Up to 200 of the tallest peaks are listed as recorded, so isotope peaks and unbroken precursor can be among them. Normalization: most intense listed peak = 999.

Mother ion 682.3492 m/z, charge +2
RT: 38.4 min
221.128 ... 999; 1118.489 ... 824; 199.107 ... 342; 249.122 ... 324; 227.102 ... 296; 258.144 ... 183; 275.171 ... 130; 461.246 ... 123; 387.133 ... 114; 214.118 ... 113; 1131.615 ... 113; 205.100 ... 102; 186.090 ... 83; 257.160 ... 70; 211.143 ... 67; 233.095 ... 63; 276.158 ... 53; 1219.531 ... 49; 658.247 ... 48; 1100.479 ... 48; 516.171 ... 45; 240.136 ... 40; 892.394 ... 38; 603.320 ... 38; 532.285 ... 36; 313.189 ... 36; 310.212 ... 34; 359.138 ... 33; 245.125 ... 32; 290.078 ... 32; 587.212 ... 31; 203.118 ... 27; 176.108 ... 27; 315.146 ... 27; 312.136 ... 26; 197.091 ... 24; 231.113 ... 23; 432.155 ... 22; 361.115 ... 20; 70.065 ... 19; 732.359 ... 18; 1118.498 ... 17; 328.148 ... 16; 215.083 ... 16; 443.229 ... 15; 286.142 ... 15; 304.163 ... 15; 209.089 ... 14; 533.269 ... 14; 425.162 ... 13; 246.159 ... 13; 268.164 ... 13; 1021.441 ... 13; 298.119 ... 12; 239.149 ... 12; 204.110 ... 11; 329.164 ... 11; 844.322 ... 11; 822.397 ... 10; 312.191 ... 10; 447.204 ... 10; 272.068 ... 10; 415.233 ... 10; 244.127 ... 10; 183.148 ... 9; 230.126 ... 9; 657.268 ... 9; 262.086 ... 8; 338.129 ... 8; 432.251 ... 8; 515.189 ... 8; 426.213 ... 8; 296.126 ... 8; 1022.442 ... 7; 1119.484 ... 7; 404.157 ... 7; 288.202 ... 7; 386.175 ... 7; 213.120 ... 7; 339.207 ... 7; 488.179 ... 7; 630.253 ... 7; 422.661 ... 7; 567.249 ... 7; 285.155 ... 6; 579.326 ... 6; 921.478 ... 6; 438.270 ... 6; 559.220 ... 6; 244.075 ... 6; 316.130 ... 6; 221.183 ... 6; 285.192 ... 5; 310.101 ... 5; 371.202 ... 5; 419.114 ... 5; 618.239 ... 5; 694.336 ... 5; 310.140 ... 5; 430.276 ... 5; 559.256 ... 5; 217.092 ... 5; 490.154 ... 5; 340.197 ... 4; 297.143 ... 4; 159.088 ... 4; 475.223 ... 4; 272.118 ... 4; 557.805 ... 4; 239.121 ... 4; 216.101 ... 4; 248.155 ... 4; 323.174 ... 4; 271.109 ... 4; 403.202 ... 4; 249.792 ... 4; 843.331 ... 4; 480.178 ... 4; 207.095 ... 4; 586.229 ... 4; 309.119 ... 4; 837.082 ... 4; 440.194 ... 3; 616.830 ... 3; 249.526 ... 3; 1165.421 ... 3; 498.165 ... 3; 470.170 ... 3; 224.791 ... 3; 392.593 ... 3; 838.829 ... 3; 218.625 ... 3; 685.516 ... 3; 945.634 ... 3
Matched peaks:
304.163 y_2 +ER
432.251 y_3 +K
579.326 y_4 +F
822.397 y_6 +QD
921.478 y_7 +V
461.246 y_7++
1131.615 y_9 +PL
616.830 y_10++ +T
233.095 b_2 +MT
443.229 b_4 +PL
415.233 y_3-NH3
403.202 y_6-NH3++
557.805 y_9-NH3++
215.083 b_2-H2O
312.136 b_3-H2O
205.100 a_2
70.065 imm P
Possible peptides: {"MTPLVQDFKER": 0.85}
Mods: none | Monoisotopic mass: 1362.6966 Da | Precursor error: -9.3 ppm | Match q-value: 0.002 | Observed mass: 1362.684 Da | Stretches of unproven order: P3-L4, Q6-D7, E10-R11

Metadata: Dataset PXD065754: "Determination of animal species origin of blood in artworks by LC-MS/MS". Experimental condition: extract: tryptic peptide digest. enzyme=trypsin. Acquisition instrument: timsTOF HT.